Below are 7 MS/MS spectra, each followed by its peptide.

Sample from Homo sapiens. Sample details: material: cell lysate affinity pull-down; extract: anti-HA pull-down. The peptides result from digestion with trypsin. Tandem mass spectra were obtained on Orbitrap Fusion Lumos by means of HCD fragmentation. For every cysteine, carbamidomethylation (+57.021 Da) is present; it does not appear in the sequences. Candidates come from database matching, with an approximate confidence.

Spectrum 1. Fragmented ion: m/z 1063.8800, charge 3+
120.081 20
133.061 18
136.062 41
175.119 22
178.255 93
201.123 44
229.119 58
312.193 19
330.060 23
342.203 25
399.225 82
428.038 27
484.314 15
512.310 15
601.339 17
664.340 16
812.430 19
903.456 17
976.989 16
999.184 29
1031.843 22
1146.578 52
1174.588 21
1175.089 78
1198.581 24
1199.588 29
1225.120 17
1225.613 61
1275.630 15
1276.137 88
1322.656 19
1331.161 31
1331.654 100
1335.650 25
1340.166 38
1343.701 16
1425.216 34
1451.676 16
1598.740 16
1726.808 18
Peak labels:
175.12,y1 +R
812.43,y6
1198.58,y10
1335.65,y11 +H
1174.59,y20++
1225.12,y21++ +T
1275.63,y22++ +T
229.12,b2 +DL
342.20,b3 +L
399.23,b4 +G
512.31,b5 +I
1331.16,y23-NH3++
201.12,a2
484.31,a5
120.08,imm. F
1199.59,y10 isotope
Plausible peptides:
  DLLGIQTTGPLELLQFDHGQSNPTYYIR: strong, 90%
Chemical formula: C144H221N37O45 | Intensity explained: 35% | Protein: Acyl-CoA dehydrogenase family member 10 (ACAD10, Q6JQN1)

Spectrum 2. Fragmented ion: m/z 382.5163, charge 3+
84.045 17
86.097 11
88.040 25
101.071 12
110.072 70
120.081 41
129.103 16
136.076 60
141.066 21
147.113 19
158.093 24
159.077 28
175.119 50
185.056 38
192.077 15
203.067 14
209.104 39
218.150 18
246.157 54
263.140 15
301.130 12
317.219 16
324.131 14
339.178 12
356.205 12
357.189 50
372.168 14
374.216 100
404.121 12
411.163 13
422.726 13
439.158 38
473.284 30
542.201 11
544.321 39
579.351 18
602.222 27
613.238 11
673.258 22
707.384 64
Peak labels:
175.12,y1 +R
246.16,y2 +A
374.22,y3 +Q
473.28,y4 +V
544.32,y5 +A
707.38,y6 +Y
422.73,y7++ +H
439.16,b4
602.22,b5 +Y
673.26,b6 +A
158.09,y1-NH3
356.21,y3-H2O
357.19,y3-NH3
88.04,a1
203.07,a2
411.16,a4
209.10,internal AH
301.13,internal HY
324.13,internal DAH
372.17,internal AHY
84.05,imm. Q-NH3
101.07,imm. Q
110.07,imm. H
136.08,imm. Y
Plausible peptides:
  DDAHYAVQAR: very strong, 99%
Chemical formula: C48H72N16O17 | Intensity explained: 73% | Protein: GTP-binding protein 4 (GTPBP4, Q9BZE4)

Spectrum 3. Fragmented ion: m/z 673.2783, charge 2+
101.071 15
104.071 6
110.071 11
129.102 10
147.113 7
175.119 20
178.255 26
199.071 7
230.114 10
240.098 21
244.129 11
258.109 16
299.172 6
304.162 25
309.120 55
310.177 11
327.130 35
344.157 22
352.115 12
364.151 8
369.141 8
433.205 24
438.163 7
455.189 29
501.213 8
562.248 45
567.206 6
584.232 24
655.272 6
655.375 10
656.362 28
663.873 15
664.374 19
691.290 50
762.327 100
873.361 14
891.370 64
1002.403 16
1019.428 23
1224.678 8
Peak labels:
175.12,y1 +R
304.16,y2 +E
433.21,y3 +E
562.25,y4 +E
691.29,y5 +E
762.33,y6 +A
891.37,y7 +E
1019.43,y8 +Q
199.07,b2 +(pyro)-QS
327.13,b3 +Q
455.19,b4 +Q
584.23,b5 +E
655.27,b6 +A
873.36,y7-H2O
1002.40,y8-NH3
501.21,y8-H2O++
309.12,b3-H2O
438.16,b4-NH3
567.21,b5-NH3
230.11,internal QE-CO
240.10,internal QE-H2O
258.11,internal QE
344.16,internal SQQ
101.07,imm. Q
Plausible peptides:
  (pyro)-QSQQEAEEEER: very strong, 99%
Chemical formula: C52H80N16O26 | Intensity explained: 77% | Protein: Something about silencing protein 10 (UTP3, Q9NQZ2)

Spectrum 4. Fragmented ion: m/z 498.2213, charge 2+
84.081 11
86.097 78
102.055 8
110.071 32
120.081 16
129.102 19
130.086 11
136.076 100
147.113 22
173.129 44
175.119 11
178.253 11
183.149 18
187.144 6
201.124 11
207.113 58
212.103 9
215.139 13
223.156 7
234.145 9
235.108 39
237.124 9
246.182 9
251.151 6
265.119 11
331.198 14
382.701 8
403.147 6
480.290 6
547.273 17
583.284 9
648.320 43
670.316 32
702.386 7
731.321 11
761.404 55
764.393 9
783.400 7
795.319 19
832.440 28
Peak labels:
147.11,y1 +K
795.32,y7
201.12,b2 +SL
129.10,y1-H2O
130.09,y1-NH3
731.32,y7-CH4SO
173.13,a2
84.08,imm. K-NH3
86.10,imm. L/I
Plausible peptides:
  SLGVDM(ox)DDK: strong, 90%
Chemical formula: C39H66N10O18S | Intensity explained: 27% | Protein: GTP-binding protein 4 (GTPBP4, Q9BZE4)

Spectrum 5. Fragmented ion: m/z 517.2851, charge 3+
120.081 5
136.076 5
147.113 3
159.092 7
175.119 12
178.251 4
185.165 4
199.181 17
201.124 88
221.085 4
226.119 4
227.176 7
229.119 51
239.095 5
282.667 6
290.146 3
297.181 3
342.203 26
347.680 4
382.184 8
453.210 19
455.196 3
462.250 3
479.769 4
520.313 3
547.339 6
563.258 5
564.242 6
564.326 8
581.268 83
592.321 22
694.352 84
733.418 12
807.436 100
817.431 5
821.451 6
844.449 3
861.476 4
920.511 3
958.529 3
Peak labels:
147.11,y1 +K
547.34,y4 +IRM
733.42,y5 +W
861.48,y6 +Q
958.53,y7 +P
479.77,y7++
382.18,b3 +(pyro)-QNR
592.32,b5 +PI
817.43,b7 +PQ
844.45,y6-NH3
564.33,a5
159.09,imm. W
Plausible peptides:
  (pyro)-QNRPIPQWIRMK: strong, 90%
Chemical formula: C70H112N22O16S | Intensity explained: 13%

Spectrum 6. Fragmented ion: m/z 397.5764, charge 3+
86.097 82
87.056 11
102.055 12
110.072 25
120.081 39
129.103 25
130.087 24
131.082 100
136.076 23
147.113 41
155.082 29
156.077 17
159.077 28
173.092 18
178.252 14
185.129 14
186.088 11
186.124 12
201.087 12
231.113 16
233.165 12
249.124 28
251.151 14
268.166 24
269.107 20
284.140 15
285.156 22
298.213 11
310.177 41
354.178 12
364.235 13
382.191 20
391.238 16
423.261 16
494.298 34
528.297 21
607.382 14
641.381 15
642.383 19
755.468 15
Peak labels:
147.11,y1 +K
310.18,y2 +Y
423.26,y3 +L
494.30,y4 +A
607.38,y5 +L
285.16,b3 +VAN
129.10,y1-H2O
130.09,y1-NH3
298.21,internal LLA
86.10,imm. L/I
87.06,imm. N
136.08,imm. Y
Plausible peptides:
  VANVSLLALYK: very strong, 99%
Chemical formula: C56H95N13O15 | Intensity explained: 37% | Protein: Small ribosomal subunit protein uS12 (RPS23, P62266)

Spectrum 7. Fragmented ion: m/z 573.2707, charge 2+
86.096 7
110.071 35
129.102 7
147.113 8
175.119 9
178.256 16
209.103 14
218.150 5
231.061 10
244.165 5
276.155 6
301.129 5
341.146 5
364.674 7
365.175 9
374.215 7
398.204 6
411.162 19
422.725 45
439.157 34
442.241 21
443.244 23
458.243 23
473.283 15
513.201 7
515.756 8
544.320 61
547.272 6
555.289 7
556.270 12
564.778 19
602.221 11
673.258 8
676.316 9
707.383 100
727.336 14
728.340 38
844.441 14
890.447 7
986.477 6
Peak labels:
175.12,y1 +R
374.22,y3 +QA
473.28,y4 +V
544.32,y5 +A
707.38,y6 +Y
844.44,y7 +H
422.73,y7++
458.24,y8++ +A
515.76,y9++ +D
231.06,b2 +DD
439.16,b4 +AH
602.22,b5 +Y
673.26,b6 +A
411.16,a4
209.10,internal AH
301.13,internal HY
110.07,imm. H
Plausible peptides:
  DDAHYAVQAR: very strong, 99%
Chemical formula: C48H72N16O17 | Intensity explained: 63% | Protein: GTP-binding protein 4 (GTPBP4, Q9BZE4)